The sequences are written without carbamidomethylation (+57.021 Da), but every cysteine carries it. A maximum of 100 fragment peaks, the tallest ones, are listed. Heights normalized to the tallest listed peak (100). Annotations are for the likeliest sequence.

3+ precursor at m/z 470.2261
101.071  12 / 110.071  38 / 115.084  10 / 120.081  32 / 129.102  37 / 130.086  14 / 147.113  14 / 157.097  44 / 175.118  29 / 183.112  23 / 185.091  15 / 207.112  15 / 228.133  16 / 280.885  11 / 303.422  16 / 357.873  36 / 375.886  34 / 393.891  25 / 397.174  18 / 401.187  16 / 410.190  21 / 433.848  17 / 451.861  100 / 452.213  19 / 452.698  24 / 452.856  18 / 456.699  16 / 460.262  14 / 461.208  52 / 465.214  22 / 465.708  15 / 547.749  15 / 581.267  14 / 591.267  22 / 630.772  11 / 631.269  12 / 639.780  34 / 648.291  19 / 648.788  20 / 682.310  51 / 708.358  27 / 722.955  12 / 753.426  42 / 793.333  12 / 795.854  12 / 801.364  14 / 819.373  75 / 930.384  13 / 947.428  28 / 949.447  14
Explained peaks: 175.12 -> y1 +R, 581.27 -> y4 +EYN, 682.31 -> y5 +T, 819.37 -> y6 +H, 410.19 -> y6^2, 947.43 -> y7 +Q, 547.75 -> y8^2 +F, 591.27 -> y9^2 +S, 648.29 -> y10^2 +N, 228.13 -> b2 +IN, 801.36 -> y6-18, 401.19 -> y6-18^2, 465.21 -> y7-18^2, 465.71 -> y7-17^2, 639.78 -> y10-17^2, 101.07 -> imm. Q, 110.07 -> imm. H, 120.08 -> imm. F, 648.79 -> y10^2 M+1
Shortlist:
1) INSFQHTEYNR [99%]
Calculated monoisotopic mass: 1407.6531 Da | Matched intensity: 40% | From protein: Beta-ketoacyl synthase (BATR1942_00930, A0ABM9SYB9) | Precursor neutral mass: 1407.656 Da | Residues whose order the peaks leave open: E8-N10

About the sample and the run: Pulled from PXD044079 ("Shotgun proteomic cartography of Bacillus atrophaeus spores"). The sample was sourced from Bacillus atrophaeus ATCC 9372. Sample details: strain: ATCC 9372; material: spores; extract: SDS-PAGE single band, trypsin digest. Protease used: trypsin. Source instrument: Q Exactive HF.